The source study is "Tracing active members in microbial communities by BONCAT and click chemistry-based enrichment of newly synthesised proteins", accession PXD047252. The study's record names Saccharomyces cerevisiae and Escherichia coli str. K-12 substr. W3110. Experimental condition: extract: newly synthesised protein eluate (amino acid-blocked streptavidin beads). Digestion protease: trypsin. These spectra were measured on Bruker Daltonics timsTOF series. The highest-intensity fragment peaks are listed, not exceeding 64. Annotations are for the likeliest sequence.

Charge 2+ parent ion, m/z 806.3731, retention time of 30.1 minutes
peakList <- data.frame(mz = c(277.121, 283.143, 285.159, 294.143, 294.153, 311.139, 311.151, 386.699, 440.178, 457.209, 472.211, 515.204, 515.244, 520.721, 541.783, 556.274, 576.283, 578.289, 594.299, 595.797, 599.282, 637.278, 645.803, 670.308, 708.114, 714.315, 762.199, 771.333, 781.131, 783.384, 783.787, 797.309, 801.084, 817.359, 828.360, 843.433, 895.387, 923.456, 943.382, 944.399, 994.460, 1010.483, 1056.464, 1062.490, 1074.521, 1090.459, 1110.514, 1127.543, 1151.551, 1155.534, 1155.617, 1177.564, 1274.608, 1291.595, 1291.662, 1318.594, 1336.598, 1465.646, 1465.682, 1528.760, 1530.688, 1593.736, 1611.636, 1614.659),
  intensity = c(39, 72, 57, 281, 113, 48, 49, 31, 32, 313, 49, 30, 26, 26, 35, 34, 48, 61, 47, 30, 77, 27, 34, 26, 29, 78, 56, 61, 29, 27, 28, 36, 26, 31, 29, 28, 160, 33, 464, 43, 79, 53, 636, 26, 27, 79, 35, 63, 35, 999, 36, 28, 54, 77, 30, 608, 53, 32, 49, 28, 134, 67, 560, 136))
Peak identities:
294.143	y2 +FQ
457.209	y3 +Y
556.274	y4 +V
599.282	b5
714.315	b6 +D
771.333	b7 +G
828.360	b8 +G
943.382	b9 +D
1056.464	b10 +L
1155.534	b11 +V
1318.594	b12 +Y
277.121	y2-NH3
440.178	y3-NH3
1127.543	a11
283.143	int. YF-CO
311.139	int. YF
Best match: ARNEQDGGDLVYFQ, probability 0.99
Precursor error: -0.5 ppm
Share of listed intensity explained: 58%
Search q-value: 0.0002
From protein: Pyruvate dehydrogenase E1 component (aceE, P0AFG9)
Protein's organism: Escherichia coli
Observed mass: 1610.732 Da